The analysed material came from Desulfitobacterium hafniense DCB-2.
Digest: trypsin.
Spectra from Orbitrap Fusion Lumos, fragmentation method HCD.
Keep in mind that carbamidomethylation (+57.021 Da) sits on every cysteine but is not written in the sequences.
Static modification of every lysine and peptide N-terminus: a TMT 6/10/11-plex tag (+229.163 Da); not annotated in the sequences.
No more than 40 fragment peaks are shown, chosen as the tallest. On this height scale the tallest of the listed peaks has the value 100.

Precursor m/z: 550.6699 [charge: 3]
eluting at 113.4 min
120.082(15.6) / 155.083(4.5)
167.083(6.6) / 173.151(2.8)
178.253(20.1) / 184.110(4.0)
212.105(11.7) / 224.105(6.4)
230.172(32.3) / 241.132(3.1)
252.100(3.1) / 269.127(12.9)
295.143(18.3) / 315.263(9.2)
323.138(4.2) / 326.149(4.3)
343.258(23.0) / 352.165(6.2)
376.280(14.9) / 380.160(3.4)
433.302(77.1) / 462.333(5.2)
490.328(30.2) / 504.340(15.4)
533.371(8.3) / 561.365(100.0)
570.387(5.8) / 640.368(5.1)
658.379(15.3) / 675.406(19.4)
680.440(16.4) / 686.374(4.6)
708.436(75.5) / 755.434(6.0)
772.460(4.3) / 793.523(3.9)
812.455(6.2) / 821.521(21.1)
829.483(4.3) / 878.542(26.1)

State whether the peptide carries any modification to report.
The answer is no.

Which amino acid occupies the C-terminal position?
K (lysine).

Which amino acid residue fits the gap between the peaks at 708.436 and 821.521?
Observed 113.085, residue mass 113.084, matched to leucine or isoleucine (L/I).

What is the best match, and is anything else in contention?
LFAFLGPNGAGK - secure, 98%

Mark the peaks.
F immonium	120.082
int(GP)	155.083
int(PN-CO)	184.110
int(PN)	212.105
intact tag	230.172
int(GPN)	269.127
a(1)	315.263
int(GPNG)	326.149
b(1)	343.258
y(1)	376.280
y(2)	433.302
a(2)	462.333
b(2)	490.328
y(3)	504.340
a(3)	533.371
b(3)	561.365
y(5)-NH3	658.379
y(5)	675.406
a(4)	680.440
b(4)	708.436
y(6)-NH3	755.434
y(6)	772.460
a(5)	793.523
y(7)-NH3	812.455
b(5)	821.521
y(7)	829.483
b(6)	878.542

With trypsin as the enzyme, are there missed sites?
Count: 0.

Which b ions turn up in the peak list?
b1, b2, b3, b4, b5 and b6.